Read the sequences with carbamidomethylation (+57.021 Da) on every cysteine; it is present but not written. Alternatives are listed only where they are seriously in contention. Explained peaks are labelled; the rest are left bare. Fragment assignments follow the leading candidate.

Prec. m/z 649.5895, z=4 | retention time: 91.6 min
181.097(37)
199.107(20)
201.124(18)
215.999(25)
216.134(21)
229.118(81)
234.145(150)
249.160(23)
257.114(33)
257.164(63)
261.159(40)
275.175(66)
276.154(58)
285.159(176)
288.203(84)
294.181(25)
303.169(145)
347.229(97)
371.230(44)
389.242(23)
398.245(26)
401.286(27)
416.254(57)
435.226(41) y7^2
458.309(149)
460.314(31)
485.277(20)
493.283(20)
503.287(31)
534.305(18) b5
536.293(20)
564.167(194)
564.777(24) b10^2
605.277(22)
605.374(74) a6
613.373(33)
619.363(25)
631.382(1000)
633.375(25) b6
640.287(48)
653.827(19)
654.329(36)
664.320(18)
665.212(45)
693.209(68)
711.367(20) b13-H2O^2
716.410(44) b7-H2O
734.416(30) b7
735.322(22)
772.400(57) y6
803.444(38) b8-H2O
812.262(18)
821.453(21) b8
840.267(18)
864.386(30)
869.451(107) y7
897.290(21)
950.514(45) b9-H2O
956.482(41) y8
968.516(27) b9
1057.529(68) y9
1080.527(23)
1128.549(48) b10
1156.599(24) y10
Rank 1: (+26.02)-LLSHGVTSFCPTLVTSPPEVYHK (moderate)

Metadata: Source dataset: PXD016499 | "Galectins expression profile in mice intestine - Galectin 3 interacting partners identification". Derived from Mus musculus. Recorded for this sample: strain: C57BL/6; material: jejunum enterocytes. The protein sample was treated with trypsin for digestion. MS/MS fragmentation: HCD.